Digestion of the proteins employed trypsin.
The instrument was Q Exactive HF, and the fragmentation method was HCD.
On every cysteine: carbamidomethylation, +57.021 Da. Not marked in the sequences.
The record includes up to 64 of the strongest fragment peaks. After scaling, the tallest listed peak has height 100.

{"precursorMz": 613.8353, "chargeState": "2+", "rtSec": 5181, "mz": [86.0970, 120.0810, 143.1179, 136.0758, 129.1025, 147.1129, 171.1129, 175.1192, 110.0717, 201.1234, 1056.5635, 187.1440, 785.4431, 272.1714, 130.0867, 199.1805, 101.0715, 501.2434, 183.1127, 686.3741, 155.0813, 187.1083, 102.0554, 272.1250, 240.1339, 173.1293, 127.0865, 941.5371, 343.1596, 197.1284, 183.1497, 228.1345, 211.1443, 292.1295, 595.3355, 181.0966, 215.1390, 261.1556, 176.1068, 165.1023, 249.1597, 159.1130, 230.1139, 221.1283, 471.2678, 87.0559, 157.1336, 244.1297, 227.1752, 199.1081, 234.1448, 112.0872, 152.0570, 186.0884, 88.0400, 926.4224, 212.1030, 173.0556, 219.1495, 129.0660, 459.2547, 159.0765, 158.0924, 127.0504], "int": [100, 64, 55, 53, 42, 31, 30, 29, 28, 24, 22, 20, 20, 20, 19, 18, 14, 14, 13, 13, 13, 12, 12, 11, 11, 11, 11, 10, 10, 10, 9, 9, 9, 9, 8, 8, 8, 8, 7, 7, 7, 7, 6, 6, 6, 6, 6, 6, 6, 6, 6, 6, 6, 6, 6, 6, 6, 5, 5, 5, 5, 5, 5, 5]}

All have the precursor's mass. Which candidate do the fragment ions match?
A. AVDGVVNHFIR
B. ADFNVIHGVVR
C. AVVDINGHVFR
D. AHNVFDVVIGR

Option A. For the b and y ions, the match counts are 8 for A, 1 for B, 3 for C and 1 for D.

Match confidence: 0.99
Peaks accounted for:
L/I immonium: 86.0970
N immonium: 87.0559
D immonium: 88.0400
H immonium: 110.0717
R-NH3 immonium: 112.0872
F immonium: 120.0810
a2: 143.1179
y1-NH3: 158.0924
b2: 171.1129
internal DG: 173.0556
y1: 175.1192
internal VDG: 272.1250
b4: 343.1596
y8(2+): 471.2678
y5: 686.3741
y6: 785.4431
y8: 941.5371
y9: 1056.5635